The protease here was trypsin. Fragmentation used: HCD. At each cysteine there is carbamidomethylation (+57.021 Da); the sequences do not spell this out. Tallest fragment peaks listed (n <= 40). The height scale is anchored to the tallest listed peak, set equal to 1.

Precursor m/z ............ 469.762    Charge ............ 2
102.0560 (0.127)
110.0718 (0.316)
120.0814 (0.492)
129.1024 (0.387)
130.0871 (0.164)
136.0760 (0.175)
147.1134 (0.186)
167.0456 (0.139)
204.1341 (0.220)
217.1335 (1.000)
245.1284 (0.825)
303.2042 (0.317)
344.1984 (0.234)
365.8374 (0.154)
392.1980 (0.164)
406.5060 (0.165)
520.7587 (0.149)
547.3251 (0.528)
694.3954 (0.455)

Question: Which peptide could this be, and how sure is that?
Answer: PFFPFVGK
Reliability: very high, 99%

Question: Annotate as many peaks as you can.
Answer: 120.08 (imm(F)), 129.10 (y1-H2O), 130.09 (y1-NH3), 147.11 (y1), 204.13 (y2), 217.13 (a2), 245.13 (b2), 303.20 (y3), 344.20 (int. PFV), 392.20 (b3), 547.33 (y5), 694.40 (y6)

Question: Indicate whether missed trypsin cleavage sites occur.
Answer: Zero missed sites.

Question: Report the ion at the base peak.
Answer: mz=217.1335; ion=a2; description=the first 2 residues (PF), charge 1+, minus CO